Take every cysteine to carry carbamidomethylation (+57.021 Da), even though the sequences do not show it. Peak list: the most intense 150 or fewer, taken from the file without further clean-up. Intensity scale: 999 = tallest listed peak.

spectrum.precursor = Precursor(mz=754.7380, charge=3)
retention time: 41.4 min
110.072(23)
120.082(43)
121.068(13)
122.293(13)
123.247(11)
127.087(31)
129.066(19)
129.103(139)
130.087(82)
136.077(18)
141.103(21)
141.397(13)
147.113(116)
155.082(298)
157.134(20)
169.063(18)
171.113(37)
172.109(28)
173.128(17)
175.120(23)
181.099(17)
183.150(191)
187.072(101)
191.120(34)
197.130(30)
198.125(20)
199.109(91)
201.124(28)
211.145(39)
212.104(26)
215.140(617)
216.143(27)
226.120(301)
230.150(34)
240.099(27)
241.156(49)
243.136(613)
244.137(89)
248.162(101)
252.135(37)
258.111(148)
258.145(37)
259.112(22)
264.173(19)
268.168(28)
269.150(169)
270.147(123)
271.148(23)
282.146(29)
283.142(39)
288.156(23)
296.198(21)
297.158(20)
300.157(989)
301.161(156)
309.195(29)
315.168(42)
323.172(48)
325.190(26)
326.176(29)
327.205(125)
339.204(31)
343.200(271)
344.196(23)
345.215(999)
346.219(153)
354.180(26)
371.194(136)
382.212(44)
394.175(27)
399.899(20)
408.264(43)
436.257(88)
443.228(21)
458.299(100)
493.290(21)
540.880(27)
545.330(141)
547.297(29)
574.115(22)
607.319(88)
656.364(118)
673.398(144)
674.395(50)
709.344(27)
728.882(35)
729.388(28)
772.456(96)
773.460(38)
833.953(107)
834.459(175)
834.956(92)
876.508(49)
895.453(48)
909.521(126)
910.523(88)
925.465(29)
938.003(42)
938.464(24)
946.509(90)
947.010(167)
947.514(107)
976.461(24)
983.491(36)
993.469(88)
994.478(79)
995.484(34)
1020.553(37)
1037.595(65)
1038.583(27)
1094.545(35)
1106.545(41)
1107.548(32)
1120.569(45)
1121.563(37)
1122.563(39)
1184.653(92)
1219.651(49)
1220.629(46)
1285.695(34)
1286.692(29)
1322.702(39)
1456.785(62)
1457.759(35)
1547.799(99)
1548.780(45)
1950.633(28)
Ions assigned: 147.113 -> y1+, 248.162 -> y2+, 345.215 -> y3+, 458.299 -> y4+, 545.330 -> y5+, 673.398 -> y6+, 772.456 -> y7+, 909.521 -> y8+, 1184.653 -> y10+, 1285.695 -> y11+, 728.882 -> y13++, 833.953 -> y15++, 946.509 -> y18++, 243.136 -> b2+, 300.157 -> b3+, 371.194 -> b4+, 129.103 -> y1-H2O+, 130.087 -> y1-NH3+, 230.150 -> y2-H2O+, 327.205 -> y3-H2O+, 656.364 -> y6-NH3+, 1020.553 -> y9-NH3+, 938.003 -> y18-NH3++, 282.146 -> b3-H2O+, 215.140 -> a2+, 343.200 -> a4+, 127.087 -> int PG-CO, 129.066 -> int GA, 155.082 -> int PG, 169.063 -> int EG-H2O, 171.113 -> int IG, 173.128 -> int SL-CO, 181.099 -> int PT-H2O, 183.150 -> int PI-CO, 187.072 -> int EG, 199.109 -> int PT, 201.124 -> int SL, 211.145 -> int PI, 226.120 -> int GAP, 240.099 -> int EGA-H2O, 258.111 -> int EGA, 268.168 -> int PIG, 283.142 -> int GAPG, 297.158 -> int APGA, 315.168 -> int VQS, 323.172 -> int PGAP, 339.204 -> int GAPI, 382.212 -> int PIGN, 436.257 -> int PGAPI, 110.072 -> imm. H, 120.082 -> imm. F, 216.143 -> a2+ iso1, 244.137 -> b2+ iso1, 259.112 -> int EGA iso1, 301.161 -> b3+ iso1, 346.219 -> y3+ iso1, 729.388 -> y13++ iso1, 773.460 -> y7+ iso1, 834.459 -> y15++ iso1, 834.956 -> y15++ iso2, 910.523 -> y8+ iso1, 947.010 -> y18++ iso1, 947.514 -> y18++ iso2, 1286.692 -> y11+ iso1
Top hit: IEGAPGAPIGNTFQHVQSLPTK, 0.99
Calculated monoisotopic mass: 2261.1804 Da; Mass error: +5.2 ppm; Share of listed intensity explained: 78%; Backbone bonds with an ion: 15 of 21; Source protein: Protein transport protein Sec31A (SEC31A, O94979); Precursor neutral mass: 2261.192 Da

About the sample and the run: Biological source: Homo sapiens. Note that fragmentation was by HCD.